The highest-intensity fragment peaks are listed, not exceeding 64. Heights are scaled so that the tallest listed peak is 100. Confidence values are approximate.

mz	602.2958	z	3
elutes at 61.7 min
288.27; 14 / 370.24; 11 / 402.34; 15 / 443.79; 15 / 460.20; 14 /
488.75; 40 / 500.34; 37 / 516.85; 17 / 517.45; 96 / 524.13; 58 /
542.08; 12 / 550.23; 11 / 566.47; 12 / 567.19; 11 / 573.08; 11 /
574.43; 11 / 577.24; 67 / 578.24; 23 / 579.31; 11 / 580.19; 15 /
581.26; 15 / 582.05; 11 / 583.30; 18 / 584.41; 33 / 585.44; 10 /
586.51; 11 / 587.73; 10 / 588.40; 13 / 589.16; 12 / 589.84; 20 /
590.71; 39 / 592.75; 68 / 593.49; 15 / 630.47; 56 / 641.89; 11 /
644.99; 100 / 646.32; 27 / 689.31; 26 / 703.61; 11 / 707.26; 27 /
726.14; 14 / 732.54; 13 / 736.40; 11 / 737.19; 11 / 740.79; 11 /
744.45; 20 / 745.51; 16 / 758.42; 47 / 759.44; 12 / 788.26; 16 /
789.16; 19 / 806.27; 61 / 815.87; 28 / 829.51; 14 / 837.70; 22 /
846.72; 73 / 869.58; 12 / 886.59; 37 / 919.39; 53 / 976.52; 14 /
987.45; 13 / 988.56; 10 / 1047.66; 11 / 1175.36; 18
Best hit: SM(ox)EDVEVIGAQIDNLR
How sure: 0.99
Mods: oxidation on M2 | Chemical formula: C74H125N21O29S | Precursor error: -0.9 ppm | Share of listed intensity explained: 52% | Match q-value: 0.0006 | Precursor neutral mass: 1803.866 Da | Order not shown by the fragments: S1-E6
Fragment annotation: y2 at 288.27, y3 at 402.34, y8^2+ at 443.79, b8^2+ at 460.20, b9^2+ at 488.75, y9^2+ at 500.34, y4 at 517.45, b10^2+ at 524.13, y10^2+ or a5 at 550.23, b11^2+ at 588.40, y5 at 630.47, b12^2+ at 644.99, b6-H2O at 689.31, b6 at 707.26, y6 at 758.42, b7-H2O at 788.26, b7 at 806.27, b15^2+ at 815.87, y7 at 829.51, y8 at 886.59, b8 at 919.39, b9 at 976.52, b10 at 1047.66, b11 at 1175.36

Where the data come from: The specimen is from Magallana gigas. Recorded for this sample: material: gill mitochondria. The protease used was trypsin. Fragment ions were generated by CID. Expect fragment mass errors of up to 0.5 m/z.